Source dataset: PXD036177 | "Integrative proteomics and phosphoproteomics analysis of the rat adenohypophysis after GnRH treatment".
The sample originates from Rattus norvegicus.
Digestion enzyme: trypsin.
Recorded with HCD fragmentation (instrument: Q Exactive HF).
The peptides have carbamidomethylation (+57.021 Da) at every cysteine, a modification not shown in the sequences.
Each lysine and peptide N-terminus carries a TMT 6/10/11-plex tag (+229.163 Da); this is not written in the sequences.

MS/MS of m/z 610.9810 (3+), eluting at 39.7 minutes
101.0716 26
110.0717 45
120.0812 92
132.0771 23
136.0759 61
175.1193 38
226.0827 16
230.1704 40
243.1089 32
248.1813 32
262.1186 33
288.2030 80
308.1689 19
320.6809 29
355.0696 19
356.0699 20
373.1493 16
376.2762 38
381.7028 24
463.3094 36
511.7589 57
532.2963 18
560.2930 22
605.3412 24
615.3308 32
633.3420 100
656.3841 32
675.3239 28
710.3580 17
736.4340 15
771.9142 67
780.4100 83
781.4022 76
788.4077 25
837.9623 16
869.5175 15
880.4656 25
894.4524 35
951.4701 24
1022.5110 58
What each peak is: 110.07 imm H | 120.08 imm F | 136.08 imm Y | 175.12 y1 | 230.17 cleaved tag | 560.29 y4 | 675.32 y5 | 710.36 b4 | 781.40 b5 | 788.41 y6 | 880.47 b6 | 951.47 y7
Best hit: YESTAVYLDTHFR
Reliability: 0.99
Modified residues: only the fixed ones
Elemental formula: C81[13C]4H124N19[15N]O25
Calculated mass: 1829.9151 Da
Explained intensity: 33%
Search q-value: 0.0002
Observed mass: 1829.921 Da